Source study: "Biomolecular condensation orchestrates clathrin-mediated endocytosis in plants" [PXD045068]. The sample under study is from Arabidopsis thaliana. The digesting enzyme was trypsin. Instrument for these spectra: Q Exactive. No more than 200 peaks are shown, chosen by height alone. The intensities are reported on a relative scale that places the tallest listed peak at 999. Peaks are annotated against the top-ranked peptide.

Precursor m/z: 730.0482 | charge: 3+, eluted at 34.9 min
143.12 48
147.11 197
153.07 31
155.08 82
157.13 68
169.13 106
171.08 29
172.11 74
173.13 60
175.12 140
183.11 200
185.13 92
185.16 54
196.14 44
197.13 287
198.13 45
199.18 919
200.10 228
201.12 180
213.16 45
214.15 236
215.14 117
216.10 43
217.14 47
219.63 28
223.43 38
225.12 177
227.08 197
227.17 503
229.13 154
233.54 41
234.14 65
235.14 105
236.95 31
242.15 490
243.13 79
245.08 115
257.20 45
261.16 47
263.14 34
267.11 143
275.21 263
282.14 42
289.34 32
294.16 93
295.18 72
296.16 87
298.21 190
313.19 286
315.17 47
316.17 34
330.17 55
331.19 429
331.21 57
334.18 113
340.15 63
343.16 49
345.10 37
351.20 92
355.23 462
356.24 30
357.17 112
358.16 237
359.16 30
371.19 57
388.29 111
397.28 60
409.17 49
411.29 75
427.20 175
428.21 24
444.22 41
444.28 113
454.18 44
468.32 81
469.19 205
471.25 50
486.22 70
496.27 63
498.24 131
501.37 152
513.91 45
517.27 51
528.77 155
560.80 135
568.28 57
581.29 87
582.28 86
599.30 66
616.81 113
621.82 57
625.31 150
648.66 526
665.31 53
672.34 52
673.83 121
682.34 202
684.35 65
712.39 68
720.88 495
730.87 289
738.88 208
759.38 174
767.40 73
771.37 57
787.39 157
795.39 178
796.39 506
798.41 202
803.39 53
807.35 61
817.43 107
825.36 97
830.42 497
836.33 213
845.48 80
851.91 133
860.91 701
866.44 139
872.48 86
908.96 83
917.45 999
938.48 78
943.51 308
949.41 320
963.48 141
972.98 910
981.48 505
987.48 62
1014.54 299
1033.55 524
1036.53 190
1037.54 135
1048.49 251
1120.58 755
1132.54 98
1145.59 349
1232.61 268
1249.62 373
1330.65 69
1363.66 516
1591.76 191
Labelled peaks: 147.11 = y1 +K, 275.21 = y2 +K, 388.29 = y3 +I, 501.37 = y4 +L, 845.48 = y7 +DND, 1033.55 = y9 +ST, 517.27 = y9(2+), 1120.58 = y10 +S, 560.80 = y10(2+), 1249.62 = y11 +E, 625.31 = y11(2+), 1363.66 = y12 +N, 682.34 = y12(2+), 738.88 = y13(2+) +L, 1591.76 = y14 +D, 796.39 = y14(2+), 860.91 = y15(2+) +E, 917.45 = y16(2+) +I, 981.48 = y17(2+) +Q, 227.17 = b2 +IL, 355.23 = b3 +Q, 468.32 = b4 +I, 712.39 = b6 +ED, 257.20 = y2-18, 673.83 = y12-17(2+), 787.39 = y14-18(2+), 851.91 = y15-18(2+), 972.98 = y17-17(2+), 199.18 = a2, 214.15 = int LQ-28, 215.14 = int IE-28, 225.12 = int IE-18, 242.15 = int LQ, 243.13 = int IE, 245.08 = int ED, 340.15 = int IED-18, 343.16 = int DLN, 345.10 = int DND, 357.17 = int LNE, 358.16 = int IED, 371.19 = int QIE, 486.22 = int QIED, 356.24 = b3+i, 359.16 = int IED+i
Sequence: ILQIEDLNESSTDNDLIKK
Certainty: 99%
Monoisotopic mass: 2187.1271 Da; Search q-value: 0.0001; Stretches of unproven order: S11-T12, D13-D15